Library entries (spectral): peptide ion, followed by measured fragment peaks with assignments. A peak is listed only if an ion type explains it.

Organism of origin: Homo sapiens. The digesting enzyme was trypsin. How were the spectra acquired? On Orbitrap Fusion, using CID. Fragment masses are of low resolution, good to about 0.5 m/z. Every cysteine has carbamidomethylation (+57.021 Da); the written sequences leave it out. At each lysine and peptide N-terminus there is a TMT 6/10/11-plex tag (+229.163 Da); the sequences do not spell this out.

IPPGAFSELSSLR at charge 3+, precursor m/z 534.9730
-----
(288.1, 80) [y2]
(343.1, 96) [b1]
(375.1, 389) [y3]
(406.5, 329) [b6^2]
(444.1, 71) [y4-H2O]
(450.2, 192) [b7^2]
(462.4, 612) [y4]
(463.3, 132) [y4 M+1]
(469.5, 136) [y8^2]
(514.9, 421) [b8^2]
(529.0, 879) [p-H2O^3]
(571.2, 643) [b9^2]
(575.3, 449) [y5]
(576.4, 108) [y5 M+1]
(594.4, 97) [b4]
(614.6, 999) [b10^2]
(649.3, 218) [b11-H2O^2]
(658.3, 75) [b11^2]
(665.3, 279) [b5]
(704.3, 158) [y6]
(715.0, 106) [b12^2]
(791.3, 179) [y7]
(812.4, 73) [b6]
(1028.4, 76) [b8]
-----
Confidence in the match: 99%